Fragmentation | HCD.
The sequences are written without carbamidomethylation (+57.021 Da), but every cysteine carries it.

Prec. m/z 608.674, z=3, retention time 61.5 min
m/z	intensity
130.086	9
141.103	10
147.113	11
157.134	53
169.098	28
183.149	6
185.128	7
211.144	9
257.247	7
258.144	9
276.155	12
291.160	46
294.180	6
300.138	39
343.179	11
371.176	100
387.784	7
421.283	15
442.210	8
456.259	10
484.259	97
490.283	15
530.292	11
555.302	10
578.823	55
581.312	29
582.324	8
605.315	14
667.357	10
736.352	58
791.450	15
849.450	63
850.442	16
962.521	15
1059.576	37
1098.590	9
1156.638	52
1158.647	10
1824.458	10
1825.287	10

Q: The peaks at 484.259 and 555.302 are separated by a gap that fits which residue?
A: Subtraction gives 71.043, which matches the residue mass of alanine (A) (71.037).

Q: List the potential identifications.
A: AIPAMAIPPLIMDTLEK (0.99)

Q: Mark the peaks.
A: 130.086 -> y1-NH3, 141.103 -> int. PA-CO, 147.113 -> y1, 157.134 -> a2, 169.098 -> int. PA, 183.149 -> int. IP-CO, 185.128 -> b2, 211.144 -> int. IP, 258.144 -> y2-H2O, 276.155 -> y2, 300.138 -> int. PAM, 371.176 -> int. PAMA, 421.283 -> int. IPPL, 484.259 -> b5, 490.283 -> y4, 530.292 -> y9++, 555.302 -> b6, 578.823 -> y10++, 581.312 -> int. PAMAIP, 605.315 -> y5, 736.352 -> y6, 849.450 -> y7, 962.521 -> y8, 1059.576 -> y9, 1156.638 -> y10